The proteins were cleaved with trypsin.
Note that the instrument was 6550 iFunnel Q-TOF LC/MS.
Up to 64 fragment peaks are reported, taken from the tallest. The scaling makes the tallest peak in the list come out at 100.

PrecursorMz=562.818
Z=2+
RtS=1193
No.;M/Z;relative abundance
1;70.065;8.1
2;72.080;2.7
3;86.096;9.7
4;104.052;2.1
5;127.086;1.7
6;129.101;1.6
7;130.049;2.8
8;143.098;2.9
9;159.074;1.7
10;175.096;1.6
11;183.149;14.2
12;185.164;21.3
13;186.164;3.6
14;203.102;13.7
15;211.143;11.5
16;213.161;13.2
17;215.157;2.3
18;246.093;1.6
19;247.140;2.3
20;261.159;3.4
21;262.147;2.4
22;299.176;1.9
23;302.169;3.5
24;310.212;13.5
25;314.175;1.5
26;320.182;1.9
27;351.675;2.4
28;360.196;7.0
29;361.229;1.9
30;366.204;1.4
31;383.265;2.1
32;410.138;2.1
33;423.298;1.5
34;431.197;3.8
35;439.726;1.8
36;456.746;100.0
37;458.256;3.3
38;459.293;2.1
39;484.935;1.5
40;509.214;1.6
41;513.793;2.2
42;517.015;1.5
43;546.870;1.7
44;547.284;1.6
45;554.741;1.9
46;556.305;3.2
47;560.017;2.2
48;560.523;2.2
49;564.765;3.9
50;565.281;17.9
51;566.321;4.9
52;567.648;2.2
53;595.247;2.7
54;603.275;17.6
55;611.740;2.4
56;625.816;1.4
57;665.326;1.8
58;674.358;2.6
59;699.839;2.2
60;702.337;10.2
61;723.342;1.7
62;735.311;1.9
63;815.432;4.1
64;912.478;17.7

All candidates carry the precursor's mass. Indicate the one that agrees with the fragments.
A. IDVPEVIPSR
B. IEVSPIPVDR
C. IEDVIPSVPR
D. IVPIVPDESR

(D)

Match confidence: 0.99
Peaks accounted for:
- 70.07: imm P
- 72.08: imm V
- 86.10: imm L/I
- 183.15: int. PI-CO
- 185.16: a2
- 211.14: int. PI
- 213.16: b2
- 262.15: y2
- 310.21: b3
- 351.68: y6^2
- 423.30: b4
- 456.75: y8^2
- 603.28: y5
- 702.34: y6
- 815.43: y7
- 912.48: y8